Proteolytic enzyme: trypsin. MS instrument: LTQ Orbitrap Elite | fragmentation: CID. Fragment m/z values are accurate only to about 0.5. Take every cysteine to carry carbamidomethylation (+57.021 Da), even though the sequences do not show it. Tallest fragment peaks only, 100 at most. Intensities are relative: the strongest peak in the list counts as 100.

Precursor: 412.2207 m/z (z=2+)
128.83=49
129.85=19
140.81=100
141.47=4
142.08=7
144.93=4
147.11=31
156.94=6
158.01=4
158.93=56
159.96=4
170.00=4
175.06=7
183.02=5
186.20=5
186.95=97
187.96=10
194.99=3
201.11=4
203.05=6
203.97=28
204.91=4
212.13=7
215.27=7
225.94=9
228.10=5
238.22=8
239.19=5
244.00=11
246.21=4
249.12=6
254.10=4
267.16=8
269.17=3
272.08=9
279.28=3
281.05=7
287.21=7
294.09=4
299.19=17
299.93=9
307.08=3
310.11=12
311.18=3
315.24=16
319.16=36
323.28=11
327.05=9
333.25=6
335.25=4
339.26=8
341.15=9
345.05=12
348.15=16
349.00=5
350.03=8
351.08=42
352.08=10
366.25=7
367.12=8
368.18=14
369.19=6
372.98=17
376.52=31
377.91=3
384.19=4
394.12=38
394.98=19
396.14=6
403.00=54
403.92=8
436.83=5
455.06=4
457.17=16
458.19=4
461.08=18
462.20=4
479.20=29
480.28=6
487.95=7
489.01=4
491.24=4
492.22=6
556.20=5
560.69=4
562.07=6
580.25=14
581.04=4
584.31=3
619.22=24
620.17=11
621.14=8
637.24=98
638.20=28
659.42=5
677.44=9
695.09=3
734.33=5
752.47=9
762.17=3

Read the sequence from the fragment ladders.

The precursor's neutral mass is 822.427 Da, given m/z 412.2207 and charge 2+.

Here is the y series, read from the C-terminus and starting from water plus a proton (19.018):
y1 147.11: +128.09 = K/Q
y2 203.97: +56.86 = G
y3 351.08: +147.11 = F
y4 479.20: +128.12 = K/Q
y5 580.25: +101.05 = T
y6 637.24: +56.99 = G
Remainder from the last y ion to MH+: 186.19 = a gap that fits W, or A + D, or E + G, or S + V (order open)

b ions in order from the N-terminus, measured from a proton (1.007):
b(n) 186.95: +185.94 = a gap that fits W, or A + D, or E + G, or S + V (order open)
b(n) 244.00: +57.05 = G
b(n) 345.05: +101.05 = T

That gives (185.94 Da)GT(K/Q)FG(K/Q); these steps do not settle the rest.

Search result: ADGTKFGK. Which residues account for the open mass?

- AD: calculated 186.064, observed 185.94
Calculated mass 822.424 Da; observed 822.427 Da.

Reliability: 0.99
Peak labels:
147.11: y1+
203.97: y2+
351.08: y3+
479.20: y4+
580.25: y5+
637.24: y6+
319.16: y6++
376.52: y7++
186.95: b2+
244.00: b3+
345.05: b4+
619.22: y6-H2O+
734.33: y7-H2O+
225.94: b3-H2O+
327.05: b4-H2O+
158.93: a2+
403.00: p-H2O++
352.08: y3+ 13C
480.28: y4+ 13C
638.20: y6+ 13C